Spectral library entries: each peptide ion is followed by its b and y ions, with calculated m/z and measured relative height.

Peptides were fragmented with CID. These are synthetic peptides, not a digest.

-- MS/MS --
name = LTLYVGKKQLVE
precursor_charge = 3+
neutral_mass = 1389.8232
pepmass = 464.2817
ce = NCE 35
mz;rel. int.;label
148.060;2;y1+
215.139;10;b2+
247.129;1;y2+
401.245;1;y7++
450.779;2;y8++
452.287;2;b8++
532.311;10;y9++
572.858;1;b10++
588.853;100;y10++
622.392;7;b11++
639.377;38;y11++

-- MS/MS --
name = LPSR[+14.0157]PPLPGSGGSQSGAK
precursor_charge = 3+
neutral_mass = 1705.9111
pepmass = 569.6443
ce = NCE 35
mz;rel. int.;label
211.144;3;b2+
283.176;1;b5++
317.661;4;y7++
331.703;5;b6++
362.203;1;y4+
388.245;20;b7++
389.688;2;y9++
436.771;6;b8++
465.282;8;b9++
466.725;100;y11++
468.293;3;b4+
490.262;3;y5+
508.798;11;b10++
523.267;2;y12++
537.309;9;b11++
577.294;1;y6+
609.336;1;b13++
620.320;5;y14++
634.315;4;y7+
662.398;10;b6+
673.365;2;b14++
691.337;17;y8+
705.378;1;y15++
748.894;21;y16++
775.482;61;b7+
778.369;9;y9+
780.910;4;b17++
797.421;17;y17++
835.390;10;y10+
929.557;2;b9+
932.443;16;y11+

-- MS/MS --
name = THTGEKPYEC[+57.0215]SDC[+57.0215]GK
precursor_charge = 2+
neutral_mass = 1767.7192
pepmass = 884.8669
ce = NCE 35
mz;rel. int.;label
340.162;7;b3+
364.165;19;y3+
479.192;5;y4+
526.226;12;b5+
566.224;6;y5+
622.258;1;y10++
654.321;21;b6+
703.288;3;b12++
715.290;2;y12++
726.255;24;y6+
751.373;3;b7+
765.814;44;y13++
783.303;5;b13++
811.814;6;b14++
834.343;8;y14++
855.297;5;y7+
914.437;2;b8+
1018.360;1;y8+
1043.479;12;b9+
1115.413;100;y9+
1203.510;5;b10+
1243.508;16;y10+
1290.542;2;b11+
1372.551;4;y11+
1405.569;34;b12+
1429.572;26;y12+
1530.620;22;y13+
1565.599;2;b13+

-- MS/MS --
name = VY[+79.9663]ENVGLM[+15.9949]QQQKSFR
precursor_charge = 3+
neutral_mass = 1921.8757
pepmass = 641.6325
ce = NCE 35
mz;rel. int.;label
322.187;2;y2+
343.105;26;b2+
397.219;3;y6++
409.219;9;y3+
461.249;3;y7++
472.148;13;b3+
534.766;13;y8++
537.314;6;y4+
586.191;19;b4+
591.308;11;y9++
619.819;100;y10++
665.373;6;y5+
669.353;26;y11++
685.259;21;b5+
726.375;43;y12++
742.281;4;b6+
790.896;89;y13++
793.432;6;y6+
855.365;4;b7+
874.889;1;b14++
912.411;39;y14++
921.490;6;y7+
1068.526;1;y8+

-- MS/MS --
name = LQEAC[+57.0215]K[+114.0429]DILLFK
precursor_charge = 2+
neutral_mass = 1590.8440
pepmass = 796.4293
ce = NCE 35
mz;rel. int.;label
242.150;11;b2+
294.181;30;y2+
371.193;15;b3+
407.265;36;y3+
442.230;7;b4+
520.349;34;y4+
536.758;1;b8++
575.818;11;y8++
593.300;4;b9++
602.260;5;b5+
611.337;9;y9++
633.433;32;y5+
649.842;4;b10++
675.858;31;y10++
723.376;4;b11++
739.887;100;y11++
748.460;29;y6+
844.398;12;b6+
959.425;19;b7+
990.598;27;y7+
1072.509;19;b8+
1150.629;45;y8+
1185.593;31;b9+
1221.666;62;y9+
1298.677;36;b10+
1350.709;63;y10+
1445.746;16;b11+

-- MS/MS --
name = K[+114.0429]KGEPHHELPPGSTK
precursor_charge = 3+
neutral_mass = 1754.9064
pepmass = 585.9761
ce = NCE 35
mz;rel. int.;label
248.160;2;y2+
371.240;11;b2+
392.214;2;y4+
396.212;5;b6++
428.262;4;b3+
464.741;30;b7++
483.256;75;y9++
489.267;10;y5+
529.262;39;b8++
551.786;11;y10++
557.304;100;b4+
586.320;2;y6+
600.312;93;y11++
634.331;2;b10++
654.357;4;b5+
664.833;3;y12++
682.857;3;b11++
693.344;29;y13++
699.404;23;y7+
711.368;4;b12++
754.884;7;b13++
757.392;6;y14++
791.416;32;b6+
805.408;3;b14++
828.446;20;y8+
928.475;2;b7+
965.505;13;y9+
1170.601;3;b9+